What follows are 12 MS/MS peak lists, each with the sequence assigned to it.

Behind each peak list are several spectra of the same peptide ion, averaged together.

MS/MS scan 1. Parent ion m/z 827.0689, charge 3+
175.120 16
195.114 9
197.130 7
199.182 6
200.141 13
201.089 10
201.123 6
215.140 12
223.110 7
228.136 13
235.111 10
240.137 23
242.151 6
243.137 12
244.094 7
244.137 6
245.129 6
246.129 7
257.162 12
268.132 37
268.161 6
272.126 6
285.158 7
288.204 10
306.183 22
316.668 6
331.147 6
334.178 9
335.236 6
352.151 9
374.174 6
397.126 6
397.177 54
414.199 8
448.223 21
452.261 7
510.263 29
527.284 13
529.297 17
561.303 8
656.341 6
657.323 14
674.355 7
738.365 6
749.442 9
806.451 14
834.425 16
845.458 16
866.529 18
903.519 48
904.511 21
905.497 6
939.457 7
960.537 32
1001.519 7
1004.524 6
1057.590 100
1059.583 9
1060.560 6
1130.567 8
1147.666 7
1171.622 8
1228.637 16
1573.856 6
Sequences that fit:
1. QVEIFTDGSC[+58.0055]LGNPGPGGYGAILR (0.90)
Chemical formula: C108H167N29O36S
Organism: Escherichia coli
Peak identities: 175.120 y1, 200.141 a2, 228.136 b2, 242.151 int GAI, 285.158 int LGN, 288.204 y2, 452.261 y9 2+, 529.297 y11 2+, 749.442 y7, 806.451 y8, 903.519 y9, 904.511 y9 isotope, 960.537 y10, 1057.590 y11, 1171.622 y12, 1228.637 y13

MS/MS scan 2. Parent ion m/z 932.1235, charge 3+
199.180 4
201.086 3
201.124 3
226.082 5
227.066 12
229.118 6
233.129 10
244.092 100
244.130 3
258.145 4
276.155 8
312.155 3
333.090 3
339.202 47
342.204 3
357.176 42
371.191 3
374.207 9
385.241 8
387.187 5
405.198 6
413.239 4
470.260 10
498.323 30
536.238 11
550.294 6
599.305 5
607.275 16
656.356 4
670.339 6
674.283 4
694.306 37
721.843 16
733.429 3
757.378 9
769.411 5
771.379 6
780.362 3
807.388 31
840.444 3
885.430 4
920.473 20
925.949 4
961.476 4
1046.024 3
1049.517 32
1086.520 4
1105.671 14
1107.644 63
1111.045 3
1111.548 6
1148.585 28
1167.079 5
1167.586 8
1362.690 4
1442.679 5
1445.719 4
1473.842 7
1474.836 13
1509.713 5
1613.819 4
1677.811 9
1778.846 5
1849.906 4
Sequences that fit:
1. DQIIEAVAAM[+57.0215]SVM[+15.9949]DVVELISAMEEK (0.99)
Chemical formula: C118H200N28O43S3
Organism: Escherichia coli
Peak identities: 201.086 int EA, 201.124 int IS, 226.082 b2-H2O, 227.066 b2-NH3, 229.118 int VE, 244.092 b2, 258.145 y2-H2O, 276.155 y2, 342.204 int VEL, 357.176 b3, 371.191 int EAVA, 385.241 int LISA, 387.187 y3-H2O, 405.198 y3, 413.239 int IEAV, 470.260 b4, 536.238 y4, 599.305 b5, 607.275 y5, 670.339 b6, 694.306 y6, 769.411 b7, 807.388 y7, 840.444 b8, 920.473 y8, 1049.517 y9, 1148.585 y10, 1362.690 y12, 1445.719 y13-CH4SO, 1509.713 y13, 1677.811 y15-H2O

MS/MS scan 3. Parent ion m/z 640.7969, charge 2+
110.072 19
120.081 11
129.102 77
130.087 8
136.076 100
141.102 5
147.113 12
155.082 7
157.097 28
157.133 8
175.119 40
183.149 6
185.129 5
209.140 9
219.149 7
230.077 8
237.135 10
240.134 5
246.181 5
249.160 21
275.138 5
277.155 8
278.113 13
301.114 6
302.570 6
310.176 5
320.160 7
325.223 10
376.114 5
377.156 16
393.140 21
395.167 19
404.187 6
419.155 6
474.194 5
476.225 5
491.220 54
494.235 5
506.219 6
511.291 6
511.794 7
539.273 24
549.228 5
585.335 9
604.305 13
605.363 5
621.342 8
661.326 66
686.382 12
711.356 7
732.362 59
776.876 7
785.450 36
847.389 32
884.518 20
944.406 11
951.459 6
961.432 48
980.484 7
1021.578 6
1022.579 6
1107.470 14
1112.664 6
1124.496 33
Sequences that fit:
1. [+43.0058]-LYNDAGISNDR (0.99)
Chemical formula: C52H81N17O21
Organism: Escherichia coli
Peak identities: 129.102 a1, 136.076 imm. Y, 157.097 b1, 175.119 y1, 230.077 int ND, 278.113 int YN, 301.114 int NDA, 320.160 b2, 393.140 int YND, 404.187 y3, 474.194 y4-NH3, 491.220 y4, 549.228 b4, 604.305 y5, 661.326 y6, 732.362 y7, 847.389 y8, 944.406 y9-NH3, 961.432 y9, 1107.470 y10-NH3, 1124.496 y10

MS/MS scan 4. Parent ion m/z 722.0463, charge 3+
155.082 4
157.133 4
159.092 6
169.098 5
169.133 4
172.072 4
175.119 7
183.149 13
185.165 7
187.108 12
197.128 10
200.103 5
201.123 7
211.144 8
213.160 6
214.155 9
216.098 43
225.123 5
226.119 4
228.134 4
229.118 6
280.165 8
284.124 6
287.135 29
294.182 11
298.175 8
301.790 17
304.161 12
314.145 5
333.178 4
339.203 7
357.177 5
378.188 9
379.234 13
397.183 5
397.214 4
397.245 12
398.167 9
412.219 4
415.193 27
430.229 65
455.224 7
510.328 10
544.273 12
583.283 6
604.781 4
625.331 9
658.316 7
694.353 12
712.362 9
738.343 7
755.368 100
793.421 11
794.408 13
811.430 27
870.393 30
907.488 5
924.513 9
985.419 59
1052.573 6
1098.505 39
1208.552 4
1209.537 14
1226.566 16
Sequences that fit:
1. TKAQPISVIQIDDPNNPGEK (0.90)
Chemical formula: C93H154N26O33
Peak identities: 155.082 int PG, 169.098 int SV-H2O, 183.149 int PI-CO, 185.165 int VI-CO, 187.108 int SV, 200.103 int AQ, 201.123 int IS, 211.144 int PI, 213.160 int VI, 226.119 int QP, 229.118 int ID, 280.165 int PIS-H2O, 284.124 int PGE, 298.175 int PIS, 333.178 y3, 339.203 int QPI, 357.177 int QID, 378.188 y7 2+, 397.245 int PISV, 398.167 int NPGE, 412.219 b4-NH3, 430.229 y4, 510.328 int PISVI, 544.273 y5, 604.781 y11-H2O 2+, 658.316 y6, 738.343 y7-NH3, 755.368 y7, 870.393 y8, 985.419 y9, 1098.505 y10, 1208.552 y11-H2O, 1209.537 y11-NH3, 1226.566 y11

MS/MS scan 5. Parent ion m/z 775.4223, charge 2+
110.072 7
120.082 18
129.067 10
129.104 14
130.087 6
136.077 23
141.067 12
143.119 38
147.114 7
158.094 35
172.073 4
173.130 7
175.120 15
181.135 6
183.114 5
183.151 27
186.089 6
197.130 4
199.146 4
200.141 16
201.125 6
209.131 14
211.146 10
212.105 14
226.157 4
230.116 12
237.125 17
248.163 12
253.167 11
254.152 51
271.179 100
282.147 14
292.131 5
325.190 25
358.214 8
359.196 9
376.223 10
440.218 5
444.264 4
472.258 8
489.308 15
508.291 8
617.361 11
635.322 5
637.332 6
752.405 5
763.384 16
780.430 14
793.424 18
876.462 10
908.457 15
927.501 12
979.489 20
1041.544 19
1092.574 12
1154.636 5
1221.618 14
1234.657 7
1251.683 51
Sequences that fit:
1. [+57.0215]-QLPLNFYQIQTK (0.99)
Chemical formula: C72H112N18O20
Organism: Escherichia coli
Peak identities: 120.082 imm. F, 129.104 y1-H2O, 130.087 y1-NH3, 136.077 imm. Y, 147.114 y1, 158.094 a1, 183.151 int LP-CO, 186.089 b1, 211.146 int LP, 212.105 int QT-H2O, 230.116 int QT, 248.163 y2, 271.179 a2, 282.147 b2-NH3, 292.131 int YQ, 325.190 int PLN, 358.214 y3-H2O, 359.196 y3-NH3, 376.223 y3, 472.258 int PLNF, 489.308 y4, 617.361 y5, 635.322 int PLNFY, 763.384 int PLNFYQ, 780.430 y6, 927.501 y7, 1041.544 y8, 1154.636 y9, 1234.657 y10-NH3, 1251.683 y10

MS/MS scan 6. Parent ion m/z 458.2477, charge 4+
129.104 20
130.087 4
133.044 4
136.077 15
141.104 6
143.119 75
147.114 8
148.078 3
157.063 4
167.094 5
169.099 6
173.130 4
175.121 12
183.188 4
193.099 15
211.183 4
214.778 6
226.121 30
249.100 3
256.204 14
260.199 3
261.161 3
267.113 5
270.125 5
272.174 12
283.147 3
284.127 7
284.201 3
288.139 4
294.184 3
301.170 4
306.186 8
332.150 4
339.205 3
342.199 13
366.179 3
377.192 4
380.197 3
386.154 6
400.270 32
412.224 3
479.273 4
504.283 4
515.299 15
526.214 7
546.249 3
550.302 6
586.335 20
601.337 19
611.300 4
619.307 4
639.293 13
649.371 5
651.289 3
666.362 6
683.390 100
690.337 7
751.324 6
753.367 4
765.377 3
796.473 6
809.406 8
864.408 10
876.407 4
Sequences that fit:
1. [+57.0215]-ILEHVC[+57.0215]PQIPADKPR (0.85)
2. ILEH[+57.0215]VC[+57.0215]PQIPADKPR (0.10)
Same sequence; the site is what is uncertain.
Chemical formula: C80H132N24O23S
Organism: Escherichia coli
Peak identities (best match): 133.044 imm. C(cam), 141.104 int PA-CO, 143.119 a1, 169.099 int PA, 175.121 y1, 226.121 int PQ, 249.100 int EH-H2O, 256.204 a2, 267.113 int EH, 272.174 y2, 284.127 int PAD, 284.201 b2, 339.205 int PQI, 342.199 y6 2+, 366.179 int EHV, 380.197 int LEH, 386.154 int C[+57.0215]PQ, 400.270 y3, 412.224 int PADK, 479.273 int LEHV, 515.299 y4, 526.214 int EHVC[+57.0215], 550.302 b4, 586.335 y5, 649.371 b5, 666.362 y6-NH3, 683.390 y6, 765.377 y13-NH3 2+, 796.473 y7, 809.406 b6

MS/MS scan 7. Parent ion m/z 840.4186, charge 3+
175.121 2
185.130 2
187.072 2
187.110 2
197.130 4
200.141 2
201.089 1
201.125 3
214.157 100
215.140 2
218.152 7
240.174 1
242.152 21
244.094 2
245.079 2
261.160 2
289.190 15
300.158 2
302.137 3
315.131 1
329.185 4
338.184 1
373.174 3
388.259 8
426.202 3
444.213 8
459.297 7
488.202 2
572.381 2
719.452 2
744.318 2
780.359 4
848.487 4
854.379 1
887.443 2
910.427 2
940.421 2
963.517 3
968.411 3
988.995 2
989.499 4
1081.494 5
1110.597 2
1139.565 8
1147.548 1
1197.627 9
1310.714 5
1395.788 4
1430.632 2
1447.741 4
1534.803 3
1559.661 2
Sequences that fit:
1. [+57.0215]-AISDVADQQSHLSFDEFLAVAAK (0.99)
Chemical formula: C111H171N29O38
Organism: Escherichia coli
Peak identities: 185.130 int LA, 187.072 int AD, 200.141 y2-H2O, 201.125 y2-NH3, 214.157 a2, 218.152 y2, 242.152 b2, 244.094 int DQ, 245.079 int DE, 261.160 int FL, 289.190 y3, 302.137 int SDV, 315.131 int ADQ, 329.185 b3, 338.184 int SHL, 373.174 int SDVA, 388.259 y4, 426.202 b4-H2O, 444.213 b4, 459.297 y5, 572.381 y6, 719.452 y7, 963.517 y9, 988.995 y18 2+, 989.499 y18 2+ isotope, 1110.597 y10, 1139.565 y21 2+, 1197.627 y11, 1310.714 y12, 1534.803 y14

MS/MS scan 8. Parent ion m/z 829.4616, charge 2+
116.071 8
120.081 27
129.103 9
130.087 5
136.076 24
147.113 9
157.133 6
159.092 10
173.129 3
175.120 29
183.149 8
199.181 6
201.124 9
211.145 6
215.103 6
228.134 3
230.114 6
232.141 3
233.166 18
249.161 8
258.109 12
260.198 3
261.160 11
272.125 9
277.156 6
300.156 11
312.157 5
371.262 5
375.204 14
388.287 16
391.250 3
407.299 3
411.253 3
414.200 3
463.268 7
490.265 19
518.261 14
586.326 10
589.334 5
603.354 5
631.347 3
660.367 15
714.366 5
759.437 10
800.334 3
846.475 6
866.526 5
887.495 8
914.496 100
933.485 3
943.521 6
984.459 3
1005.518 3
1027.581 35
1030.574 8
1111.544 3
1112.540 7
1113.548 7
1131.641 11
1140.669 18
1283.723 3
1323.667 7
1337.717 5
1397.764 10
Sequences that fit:
1. FINE[+14.0157]LLPVIDSLDR (0.99)
Chemical formula: C76H124N18O23
Organism: Escherichia coli
Peak identities: 120.081 imm. F, 173.129 int SL-CO, 175.120 y1, 183.149 int LP-CO, 201.124 int SL, 211.145 int LP, 228.134 int IN, 230.114 int NE[+14.0157]-CO, 233.166 a2, 258.109 int NE[+14.0157], 261.160 b2, 375.204 b3, 490.265 y4, 518.261 b4, 603.354 a5, 631.347 b5, 914.496 y8, 1027.581 y9, 1140.669 y10, 1283.723 y11, 1397.764 y12

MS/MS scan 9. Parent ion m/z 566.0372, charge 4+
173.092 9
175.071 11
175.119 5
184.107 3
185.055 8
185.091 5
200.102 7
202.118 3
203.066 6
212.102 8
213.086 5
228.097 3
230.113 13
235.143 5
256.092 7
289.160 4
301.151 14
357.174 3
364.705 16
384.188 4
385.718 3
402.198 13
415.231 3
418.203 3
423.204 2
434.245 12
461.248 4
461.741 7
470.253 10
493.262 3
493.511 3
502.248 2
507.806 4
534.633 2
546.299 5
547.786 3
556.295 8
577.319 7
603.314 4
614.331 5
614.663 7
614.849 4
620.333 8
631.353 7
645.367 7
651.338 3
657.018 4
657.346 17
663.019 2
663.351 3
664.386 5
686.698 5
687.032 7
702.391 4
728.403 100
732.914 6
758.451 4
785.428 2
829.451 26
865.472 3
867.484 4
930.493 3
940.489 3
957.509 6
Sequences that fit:
1. DSAQEAGHHVVDK[+58.0055]AIVKENR (0.90)
Chemical formula: C94H153N31O34
Organism: Escherichia coli
Peak identities: 175.071 a2, 175.119 y1, 185.055 b2-H2O, 203.066 b2, 256.092 b3-H2O, 289.160 y2, 418.203 y3, 546.299 y4, 645.367 y5, 663.351 y17 3+, 687.032 y18 3+, 758.451 y6, 930.493 y16 2+

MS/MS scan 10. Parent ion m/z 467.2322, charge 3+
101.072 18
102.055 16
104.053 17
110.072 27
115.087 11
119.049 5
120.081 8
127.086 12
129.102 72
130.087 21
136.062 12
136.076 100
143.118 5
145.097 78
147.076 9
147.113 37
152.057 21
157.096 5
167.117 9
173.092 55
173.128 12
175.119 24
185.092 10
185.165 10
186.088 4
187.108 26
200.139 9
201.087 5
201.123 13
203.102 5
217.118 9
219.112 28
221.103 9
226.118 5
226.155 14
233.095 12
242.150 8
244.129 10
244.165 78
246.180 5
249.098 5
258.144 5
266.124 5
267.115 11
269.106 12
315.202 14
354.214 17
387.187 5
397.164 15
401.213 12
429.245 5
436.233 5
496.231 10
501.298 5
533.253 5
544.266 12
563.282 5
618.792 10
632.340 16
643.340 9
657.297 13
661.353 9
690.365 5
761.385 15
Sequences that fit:
1. MHQVVCATTNPAK (0.98)
Chemical formula: C58H98N18O18S2
Organism: Escherichia coli
Peak identities: 101.072 imm. Q, 104.053 imm. M, 110.072 imm. H, 129.102 y1-H2O, 130.087 y1-NH3, 147.113 y1, 200.139 y2-H2O, 201.123 y2-NH3, 269.106 b2, 315.202 y3, 397.164 b3, 429.245 y4, 496.231 b4

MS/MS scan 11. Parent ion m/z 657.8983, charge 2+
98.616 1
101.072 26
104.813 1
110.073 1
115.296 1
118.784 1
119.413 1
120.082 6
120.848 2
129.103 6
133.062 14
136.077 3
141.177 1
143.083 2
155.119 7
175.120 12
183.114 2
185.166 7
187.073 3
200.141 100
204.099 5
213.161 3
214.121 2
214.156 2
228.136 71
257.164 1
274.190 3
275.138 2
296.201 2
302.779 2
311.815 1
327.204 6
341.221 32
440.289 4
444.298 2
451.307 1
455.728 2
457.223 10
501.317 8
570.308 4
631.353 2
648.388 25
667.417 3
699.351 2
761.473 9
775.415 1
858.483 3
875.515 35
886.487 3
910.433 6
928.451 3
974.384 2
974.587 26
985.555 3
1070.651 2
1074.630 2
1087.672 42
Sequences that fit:
1. [+43.0058]-AILVNIFGGIVR (0.99)
Chemical formula: C61H103N17O15
Peak identities: 120.082 imm. F, 175.120 y1, 185.166 int LV-CO, 200.141 a2, 213.161 int LV, 214.121 int VN, 228.136 b2, 257.164 y2-NH3, 274.190 y2, 327.204 int LVN, 341.221 b3, 440.289 b4, 444.298 y4, 501.317 y5, 648.388 y6, 667.417 b6, 761.473 y7, 858.483 y8-NH3, 875.515 y8, 974.587 y9, 1070.651 y10-NH3, 1087.672 y10

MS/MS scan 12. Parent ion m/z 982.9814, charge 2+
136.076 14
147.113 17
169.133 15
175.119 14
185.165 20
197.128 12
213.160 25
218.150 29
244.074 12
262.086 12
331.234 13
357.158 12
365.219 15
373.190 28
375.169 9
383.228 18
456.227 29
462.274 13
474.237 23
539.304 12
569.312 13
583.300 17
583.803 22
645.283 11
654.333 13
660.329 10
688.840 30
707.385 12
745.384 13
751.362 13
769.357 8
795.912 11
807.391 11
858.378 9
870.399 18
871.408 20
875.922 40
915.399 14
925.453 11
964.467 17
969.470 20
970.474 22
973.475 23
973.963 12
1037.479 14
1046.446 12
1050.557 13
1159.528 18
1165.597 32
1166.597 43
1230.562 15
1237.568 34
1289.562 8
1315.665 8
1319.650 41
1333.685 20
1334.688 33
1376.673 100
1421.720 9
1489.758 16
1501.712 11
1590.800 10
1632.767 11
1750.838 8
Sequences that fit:
1. IVC[+58.0055]TIGPK[+58.0055]TESEEMLAK (0.90)
Chemical formula: C83H141N19O31S2
Organism: Escherichia coli
Peak identities: 147.113 y1, 185.165 a2, 213.160 b2, 218.150 y2, 331.234 y3, 456.227 b8-NH3 2+, 462.274 y4, 807.391 y7, 1037.479 y9

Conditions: Sample source (organism): Escherichia coli. Peptide fragmentation: HCD.